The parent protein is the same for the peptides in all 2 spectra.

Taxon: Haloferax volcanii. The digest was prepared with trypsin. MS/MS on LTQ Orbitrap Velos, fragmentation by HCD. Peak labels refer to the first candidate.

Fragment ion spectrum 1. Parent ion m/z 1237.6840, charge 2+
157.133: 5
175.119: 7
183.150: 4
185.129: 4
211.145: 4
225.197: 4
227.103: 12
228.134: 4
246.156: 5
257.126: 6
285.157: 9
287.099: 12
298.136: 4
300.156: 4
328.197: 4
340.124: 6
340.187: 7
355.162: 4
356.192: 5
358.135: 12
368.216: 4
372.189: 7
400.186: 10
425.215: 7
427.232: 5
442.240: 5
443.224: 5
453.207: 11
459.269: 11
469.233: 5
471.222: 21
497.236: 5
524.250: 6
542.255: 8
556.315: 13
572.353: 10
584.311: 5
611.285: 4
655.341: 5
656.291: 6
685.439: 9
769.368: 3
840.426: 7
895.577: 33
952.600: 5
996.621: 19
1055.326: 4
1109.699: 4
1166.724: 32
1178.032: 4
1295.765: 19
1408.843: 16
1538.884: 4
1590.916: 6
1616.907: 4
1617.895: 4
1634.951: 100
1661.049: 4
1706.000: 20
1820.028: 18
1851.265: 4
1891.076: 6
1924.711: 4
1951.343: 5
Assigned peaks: 157.133 -> a2, 175.119 -> y1, 183.150 -> int. PL-CO, 185.129 -> b2, 211.145 -> int. PL, 227.103 -> int. PE, 228.134 -> int. IN, 246.156 -> y2, 257.126 -> int. ANA, 285.157 -> int. NVA, 287.099 -> int. DGGG, 300.156 -> b3, 328.197 -> y3-NH3, 340.187 -> int. PEI, 356.192 -> int. GLAN, 442.240 -> y4-NH3, 443.224 -> a6, 453.207 -> b6-H2O, 459.269 -> y4, 469.233 -> int. PEIE, 471.222 -> b6, 572.353 -> y5, 584.311 -> b7, 655.341 -> b8, 685.439 -> y6, 840.426 -> b10, 895.577 -> y8, 996.621 -> y9, 1109.699 -> y10, 1166.724 -> y11, 1295.765 -> y12, 1408.843 -> y13, 1634.951 -> y15, 1706.000 -> y16, 1820.028 -> y17, 1891.076 -> y18
Potential peptides:
* ALDGGGLANAPEIEGITPLLINVAR | 99%

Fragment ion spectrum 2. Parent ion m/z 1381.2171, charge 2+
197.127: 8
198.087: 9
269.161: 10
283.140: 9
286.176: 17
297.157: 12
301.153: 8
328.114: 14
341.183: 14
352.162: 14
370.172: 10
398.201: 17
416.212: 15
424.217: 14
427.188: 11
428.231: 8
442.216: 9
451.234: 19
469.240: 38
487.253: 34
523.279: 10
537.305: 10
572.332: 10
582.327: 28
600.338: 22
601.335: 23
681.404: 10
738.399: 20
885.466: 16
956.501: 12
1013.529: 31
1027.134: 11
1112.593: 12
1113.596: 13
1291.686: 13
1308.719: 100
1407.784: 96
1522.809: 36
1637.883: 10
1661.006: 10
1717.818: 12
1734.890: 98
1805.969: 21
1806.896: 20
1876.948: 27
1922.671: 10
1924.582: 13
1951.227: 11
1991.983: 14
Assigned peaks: 197.127 -> int. VP, 198.087 -> b3-H2O, 286.176 -> int. TAL, 297.157 -> b4-H2O, 328.114 -> int. PDD, 398.201 -> b5-H2O, 416.212 -> b5, 469.240 -> b6-H2O, 487.253 -> b6, 582.327 -> b7-H2O, 600.338 -> b7, 601.335 -> y6, 681.404 -> b8-H2O, 738.399 -> y7, 885.466 -> b10, 956.501 -> b11, 1013.529 -> y10, 1112.593 -> y11, 1113.596 -> y11+i, 1291.686 -> y13-NH3, 1308.719 -> y13, 1407.784 -> y14, 1522.809 -> y15, 1734.890 -> y17, 1876.948 -> b21, 1991.983 -> y20
Potential peptides:
* AGSVTALVADAAPDDVPVVGAFHNLAAGR | 99%

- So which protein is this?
  NADPH-dependent F420 reductase (npdG, A0A558GCE4).

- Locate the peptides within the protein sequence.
  AGSVTALVADAAPDDVPVVGAFHNLAAGR (120-148), ALDGGGLANAPEIEGITPLLINVAR (185-209).

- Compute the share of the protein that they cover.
  The protein has 222 residues and they cover 54 of them (24%).